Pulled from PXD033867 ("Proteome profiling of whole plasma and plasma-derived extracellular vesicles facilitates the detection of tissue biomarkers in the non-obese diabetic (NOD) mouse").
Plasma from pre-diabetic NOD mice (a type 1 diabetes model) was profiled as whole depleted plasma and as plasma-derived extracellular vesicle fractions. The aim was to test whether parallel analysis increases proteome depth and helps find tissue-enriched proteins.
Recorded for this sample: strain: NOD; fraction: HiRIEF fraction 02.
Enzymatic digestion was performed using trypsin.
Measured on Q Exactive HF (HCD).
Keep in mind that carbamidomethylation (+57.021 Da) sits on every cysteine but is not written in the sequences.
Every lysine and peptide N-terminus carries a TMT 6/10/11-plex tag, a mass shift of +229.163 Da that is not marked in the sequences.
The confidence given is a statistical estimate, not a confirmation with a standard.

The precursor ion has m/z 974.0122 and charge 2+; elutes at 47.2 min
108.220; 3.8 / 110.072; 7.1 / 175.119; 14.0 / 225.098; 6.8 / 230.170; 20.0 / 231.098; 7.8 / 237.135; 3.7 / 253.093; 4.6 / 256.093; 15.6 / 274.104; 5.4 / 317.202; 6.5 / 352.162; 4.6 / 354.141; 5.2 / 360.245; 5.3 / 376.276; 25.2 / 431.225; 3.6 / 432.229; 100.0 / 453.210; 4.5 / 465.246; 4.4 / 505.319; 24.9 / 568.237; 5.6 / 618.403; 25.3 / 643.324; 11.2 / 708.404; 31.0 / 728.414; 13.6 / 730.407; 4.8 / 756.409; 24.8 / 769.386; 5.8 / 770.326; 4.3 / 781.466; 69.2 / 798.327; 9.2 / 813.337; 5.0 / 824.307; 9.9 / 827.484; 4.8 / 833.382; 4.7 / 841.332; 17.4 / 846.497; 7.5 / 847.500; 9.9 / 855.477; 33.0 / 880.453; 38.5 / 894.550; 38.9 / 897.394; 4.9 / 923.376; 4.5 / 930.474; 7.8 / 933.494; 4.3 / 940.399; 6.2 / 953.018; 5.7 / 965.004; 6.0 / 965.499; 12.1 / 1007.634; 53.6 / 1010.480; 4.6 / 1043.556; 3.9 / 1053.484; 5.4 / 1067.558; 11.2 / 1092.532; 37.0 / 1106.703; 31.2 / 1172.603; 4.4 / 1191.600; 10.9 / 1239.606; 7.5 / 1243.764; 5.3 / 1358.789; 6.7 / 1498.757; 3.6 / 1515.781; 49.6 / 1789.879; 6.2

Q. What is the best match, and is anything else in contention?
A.
#1 SDPNIVPDGDFSSLVR (prob. 0.90)

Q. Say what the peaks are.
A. y1 at 175.12 | y6 at 708.40 | y8 at 880.45 | y10 at 1092.53 | y11 at 1191.60 | y14 at 1515.78 | b1 at 317.20 | b2 at 432.23 | b4 at 643.32 | b5 at 756.41 | b6 at 855.48 | b8 at 1067.56 | b10 at 1239.61 | y14-NH3 at 1498.76 | a5 at 728.41 | a6 at 827.48 | precursor-H2O++ at 965.00 | precursor-NH3++ at 965.50 | tag ion at 230.17

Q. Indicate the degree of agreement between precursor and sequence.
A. Error in ppm: +7.7 (calculated m/z 974.0047).

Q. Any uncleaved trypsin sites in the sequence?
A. No missed cleavages.